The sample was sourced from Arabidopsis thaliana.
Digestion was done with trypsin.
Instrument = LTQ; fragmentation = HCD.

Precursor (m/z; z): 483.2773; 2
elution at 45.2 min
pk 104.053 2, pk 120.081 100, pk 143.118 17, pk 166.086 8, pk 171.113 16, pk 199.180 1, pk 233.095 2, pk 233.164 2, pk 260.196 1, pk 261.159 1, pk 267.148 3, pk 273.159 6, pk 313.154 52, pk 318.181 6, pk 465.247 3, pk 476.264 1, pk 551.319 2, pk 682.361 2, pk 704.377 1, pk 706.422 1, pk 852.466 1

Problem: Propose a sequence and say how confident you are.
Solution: LGLMSGFIK - confident

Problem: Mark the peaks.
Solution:
ion	m/z
immonium M	104.053
immonium F	120.081
a2+	143.118
b2+	171.113
int. FI-CO	233.164
y2+	260.196
int. FI	261.159
int. GFI	318.181
y5+	551.319
y6+	682.361
y8+	852.466

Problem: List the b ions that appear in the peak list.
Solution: b2.

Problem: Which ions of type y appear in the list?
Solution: y2, y5, y6 and y8.

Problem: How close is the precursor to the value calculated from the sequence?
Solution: Calculated m/z 483.2781 implies an error of -1.6 ppm.

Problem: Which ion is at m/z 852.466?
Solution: Assignment for m/z 852.466: y8+, i.e. the last 8 residues (GLMSGFIK), charge 1+.